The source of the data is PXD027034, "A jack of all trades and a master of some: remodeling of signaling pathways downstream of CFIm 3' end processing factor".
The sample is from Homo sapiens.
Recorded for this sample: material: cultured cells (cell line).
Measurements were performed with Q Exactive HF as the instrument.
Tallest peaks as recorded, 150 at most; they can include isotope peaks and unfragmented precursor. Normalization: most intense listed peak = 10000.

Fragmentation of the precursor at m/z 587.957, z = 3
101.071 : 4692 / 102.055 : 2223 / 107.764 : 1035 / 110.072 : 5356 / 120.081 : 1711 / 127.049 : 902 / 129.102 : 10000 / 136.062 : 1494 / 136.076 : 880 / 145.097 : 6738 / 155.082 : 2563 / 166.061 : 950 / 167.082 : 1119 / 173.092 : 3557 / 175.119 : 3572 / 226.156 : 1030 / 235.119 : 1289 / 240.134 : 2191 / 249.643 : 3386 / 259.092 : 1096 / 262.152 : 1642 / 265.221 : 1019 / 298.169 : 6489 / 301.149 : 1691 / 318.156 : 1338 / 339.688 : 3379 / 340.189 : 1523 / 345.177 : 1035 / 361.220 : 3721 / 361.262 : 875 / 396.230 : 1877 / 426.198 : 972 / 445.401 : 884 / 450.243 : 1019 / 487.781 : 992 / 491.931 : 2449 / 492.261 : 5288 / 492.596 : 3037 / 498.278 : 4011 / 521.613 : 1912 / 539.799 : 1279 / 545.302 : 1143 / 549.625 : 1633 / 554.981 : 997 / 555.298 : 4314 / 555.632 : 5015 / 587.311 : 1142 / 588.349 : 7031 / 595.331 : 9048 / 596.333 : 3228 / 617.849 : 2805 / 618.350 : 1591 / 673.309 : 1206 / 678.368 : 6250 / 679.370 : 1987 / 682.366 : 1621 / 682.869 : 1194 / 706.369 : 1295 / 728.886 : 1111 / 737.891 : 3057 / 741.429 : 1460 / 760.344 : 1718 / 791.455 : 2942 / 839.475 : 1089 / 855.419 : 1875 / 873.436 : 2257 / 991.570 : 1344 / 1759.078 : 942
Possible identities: {"TAQEKDSLIT(+79.97)PHVSR": "high"}
Formula: C71H121N22O28P
Explained intensity: 62%
Observed mass: 1760.849 Da
Fragment assignments:
175.119  y1
262.152  y2
361.220  y3
498.278  y4
249.643  y4²⁺
595.331  y5
298.169  y5²⁺
173.092  b2
301.149  b3
673.309  b6
760.344  b7
873.436  b8
678.368  y6-H3PO4
339.688  y6-H3PO4²⁺
791.455  y7-H3PO4
396.230  y7-H3PO4²⁺
991.570  y9-H3PO4
617.849  y11-H3PO4²⁺
682.366  y12-H3PO4²⁺
155.082  b2-H2O
855.419  b8-H2O
145.097  a2
555.298  prec-H3PO4³⁺
235.119  internal-PH
101.071  Q immonium
102.055  E immonium
110.072  H immonium
340.189  y6-H3PO4²⁺ isotope
555.632  prec-H3PO4³⁺ isotope
596.333  y5 isotope
618.350  y11-H3PO4²⁺ isotope
679.370  y6-H3PO4 isotope
682.869  y12-H3PO4²⁺ isotope